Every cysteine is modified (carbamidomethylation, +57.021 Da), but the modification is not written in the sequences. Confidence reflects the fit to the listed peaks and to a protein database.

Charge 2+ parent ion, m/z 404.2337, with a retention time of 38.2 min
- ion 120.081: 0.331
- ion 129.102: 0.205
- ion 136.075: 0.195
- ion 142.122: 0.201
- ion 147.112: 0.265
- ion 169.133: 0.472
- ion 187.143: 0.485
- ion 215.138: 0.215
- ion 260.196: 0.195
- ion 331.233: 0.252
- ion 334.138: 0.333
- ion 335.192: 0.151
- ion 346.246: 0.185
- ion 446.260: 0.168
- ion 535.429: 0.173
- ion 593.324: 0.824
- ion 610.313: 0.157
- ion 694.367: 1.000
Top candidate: LTFDALK
P(correct): 99%
Close rivals: -
Formula: C38H62N8O11
Matched intensity: 74%
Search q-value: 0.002
Protein: DDB1- and CUL4-associated factor homolog 1 (dcaf-1, Q21106)
Protein positions: 365-371
Fragment matches:
120.081: imm(F)
129.102: y1-H2O
147.112: y1
187.143: a2
215.138: b2
260.196: y2
331.233: y3
334.138: int. FDA
446.260: y4
593.324: y5
694.367: y6

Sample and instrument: The biological material was derived from Caenorhabditis elegans. Sample conditions: material: embryos; treatment: heat stress (26 °C); extract: GFP-Trap immunoprecipitation. For digestion, trypsin was used. How were the spectra acquired? On Orbitrap Exploris 480, using HCD.